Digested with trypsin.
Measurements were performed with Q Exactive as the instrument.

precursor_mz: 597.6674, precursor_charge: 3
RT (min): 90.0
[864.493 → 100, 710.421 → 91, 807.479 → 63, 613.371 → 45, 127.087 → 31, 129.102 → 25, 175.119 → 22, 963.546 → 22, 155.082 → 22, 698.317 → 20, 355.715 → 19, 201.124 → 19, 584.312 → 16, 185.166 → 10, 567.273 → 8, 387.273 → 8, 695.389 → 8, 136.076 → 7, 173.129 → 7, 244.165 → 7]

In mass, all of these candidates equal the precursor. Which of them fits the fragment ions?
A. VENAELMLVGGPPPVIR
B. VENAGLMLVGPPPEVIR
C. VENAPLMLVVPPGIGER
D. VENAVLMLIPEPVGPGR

It is B, VENAGLMLVGPPPEVIR.

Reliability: secure
Peaks accounted for:
  864.49 y8
  710.42 y6
  807.48 y7
  613.37 y5
  127.09 int GP-CO
  175.12 y1
  963.55 y9
  155.08 int GP
  698.32 b7-NH3
  355.72 y6++
  201.12 a2
  584.31 b6
  567.27 b6-NH3
  387.27 y3